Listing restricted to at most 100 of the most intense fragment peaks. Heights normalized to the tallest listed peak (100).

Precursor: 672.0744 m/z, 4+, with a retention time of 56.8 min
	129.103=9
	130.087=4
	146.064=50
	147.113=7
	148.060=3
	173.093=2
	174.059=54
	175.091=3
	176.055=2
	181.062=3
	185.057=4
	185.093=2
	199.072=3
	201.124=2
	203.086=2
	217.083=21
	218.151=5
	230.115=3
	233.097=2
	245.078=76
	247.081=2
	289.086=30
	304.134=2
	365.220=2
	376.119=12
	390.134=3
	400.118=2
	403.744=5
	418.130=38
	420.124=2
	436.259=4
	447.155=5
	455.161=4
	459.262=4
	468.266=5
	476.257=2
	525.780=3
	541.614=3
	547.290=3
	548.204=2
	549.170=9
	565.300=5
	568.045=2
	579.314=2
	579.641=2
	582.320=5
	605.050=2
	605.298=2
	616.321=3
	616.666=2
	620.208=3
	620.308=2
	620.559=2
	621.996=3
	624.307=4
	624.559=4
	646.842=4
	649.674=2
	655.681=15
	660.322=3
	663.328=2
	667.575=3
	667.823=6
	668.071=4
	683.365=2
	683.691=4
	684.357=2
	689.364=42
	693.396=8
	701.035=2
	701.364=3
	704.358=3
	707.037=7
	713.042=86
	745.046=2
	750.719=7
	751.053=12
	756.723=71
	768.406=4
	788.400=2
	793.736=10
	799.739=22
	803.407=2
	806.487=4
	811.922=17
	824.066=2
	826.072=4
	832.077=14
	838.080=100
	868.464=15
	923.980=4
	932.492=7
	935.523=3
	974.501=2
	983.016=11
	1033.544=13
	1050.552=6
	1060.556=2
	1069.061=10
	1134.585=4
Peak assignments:
y1 147.113
y2 218.151
y3 365.220
y4 436.259
y5 565.300
y6 693.396
y7 806.487
y7++ 403.744
y8 935.523
y8++ 468.266
y9 1050.552
y9++ 525.780
y10++ 582.320
y11++ 646.842
y12++ 704.358
y13++ 768.406
y14++ 811.922
y14+++ 541.614
y15++ 868.464
y15+++ 579.314
y16++ 932.492
y16+++ 621.996
y17++ 983.016
y17+++ 655.681
y18++ 1033.544
y18+++ 689.364
y19++ 1069.061
y19+++ 713.042
y20++ 1134.585
y20+++ 756.723
y21+++ 799.739
y22+++ 838.080
b1 174.059
b2 289.086
b3 418.130
b4 549.170
b5 620.208
y1-H2O 129.103
y1-NH3 130.087
y2-NH3 201.124
y5-H2O 547.290
y8-H2O++ 459.262
y14-NH3++ 803.407
y16-NH3++ 923.980
y17-NH3++ 974.501
y19-NH3++ 1060.556
b3-H2O 400.118
a1 146.064
a3 390.134
parent-H2O++++ 667.575
parent-NH3++++ 667.823
int(AT) 173.093
int(MA-CO) 175.091
int(MA) 203.086
int(DE-CO) 217.083
int(TQ) 230.115
int(DE) 245.078
int(MAT) 304.134
int(DEM) 376.119
int(DEMA) 447.155
parent-NH3++++ isotope 668.071
Best hit: (+42.01)-MDEMATTQISKDELDELKEAFAK (almost certain)
Modifications: acetylation on the N-terminus
Theoretical neutral mass: 2684.2561 Da
Precursor mass error: +4.6 ppm
Explained intensity: 86%
Organism: Homo sapiens
Order not fixed by the main ion series: none

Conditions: Organism: Homo sapiens. The protein sample was treated with trypsin for digestion. Fragmentation used: HCD.